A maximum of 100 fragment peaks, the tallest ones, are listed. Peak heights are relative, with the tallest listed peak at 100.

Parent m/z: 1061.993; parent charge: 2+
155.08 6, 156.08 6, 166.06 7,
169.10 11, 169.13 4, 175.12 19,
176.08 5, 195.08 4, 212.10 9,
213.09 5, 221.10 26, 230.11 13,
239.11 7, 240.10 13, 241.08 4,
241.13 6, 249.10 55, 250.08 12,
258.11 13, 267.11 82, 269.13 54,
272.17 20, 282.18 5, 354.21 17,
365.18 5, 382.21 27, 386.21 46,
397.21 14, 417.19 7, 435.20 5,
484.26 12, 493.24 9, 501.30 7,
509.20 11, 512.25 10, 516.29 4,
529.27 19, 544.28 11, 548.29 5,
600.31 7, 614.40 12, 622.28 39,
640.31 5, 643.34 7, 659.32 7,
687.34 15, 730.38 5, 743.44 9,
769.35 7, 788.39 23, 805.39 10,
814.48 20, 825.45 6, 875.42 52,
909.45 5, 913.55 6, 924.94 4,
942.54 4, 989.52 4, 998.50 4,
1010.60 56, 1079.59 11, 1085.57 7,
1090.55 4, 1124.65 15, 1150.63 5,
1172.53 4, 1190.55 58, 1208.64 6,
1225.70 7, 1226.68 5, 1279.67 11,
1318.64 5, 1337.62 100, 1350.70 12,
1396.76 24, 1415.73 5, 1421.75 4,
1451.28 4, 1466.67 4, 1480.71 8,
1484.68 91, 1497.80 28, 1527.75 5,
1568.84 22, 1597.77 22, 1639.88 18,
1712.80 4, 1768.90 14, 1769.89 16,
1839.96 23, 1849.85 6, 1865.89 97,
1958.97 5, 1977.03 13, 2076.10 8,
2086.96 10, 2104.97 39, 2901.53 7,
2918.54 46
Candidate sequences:
  QEPGNLFFEWSTSVDNPR (0.99)
Modified residues: none | Chemical formula: C95H135N25O31 | Share of listed intensity explained: 45% | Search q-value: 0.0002 | From protein: Antibiotic biosynthesis monooxygenase (SRIMR7_09390, A0ABY3YWC6) | Taxon: Streptomyces rimosus | Neutral mass: 2121.971 Da | Residues the ladder does not order: Q1-E2, P3-N5, E9-W10, V14-D15
Peaks accounted for:
y1	175.12
y2	272.17
y3	386.21
y5	600.31
y6	687.34
y7	788.39
y8	875.42
y10	1190.55
y11	1337.62
y12	1484.68
y13	1597.77
y16	1865.89
b2	258.11
y10-H2O	1172.53
y12-H2O	1466.67
b2-H2O	240.10
b2-NH3	241.08
b5-NH3	509.20
b6-NH3	622.28
b7-NH3	769.35
a2	230.11
int PGN	269.13
int PGNL	382.21
int PGNLF	529.27

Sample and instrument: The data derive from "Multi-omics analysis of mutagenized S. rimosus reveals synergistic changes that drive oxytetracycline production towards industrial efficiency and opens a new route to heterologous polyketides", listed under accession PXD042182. Sample from Streptomyces rimosus subsp. rimosus. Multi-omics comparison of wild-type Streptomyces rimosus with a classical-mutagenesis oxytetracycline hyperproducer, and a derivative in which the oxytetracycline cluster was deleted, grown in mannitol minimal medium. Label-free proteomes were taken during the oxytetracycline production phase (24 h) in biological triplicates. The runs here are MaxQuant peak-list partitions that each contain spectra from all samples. Conditions of this sample: material: cells. Cleavage enzyme: trypsin. MS/MS acquired on Q Exactive HF. The peak lists were processed by MaxQuant, which moves fragments of known charge to their 1+ m/z.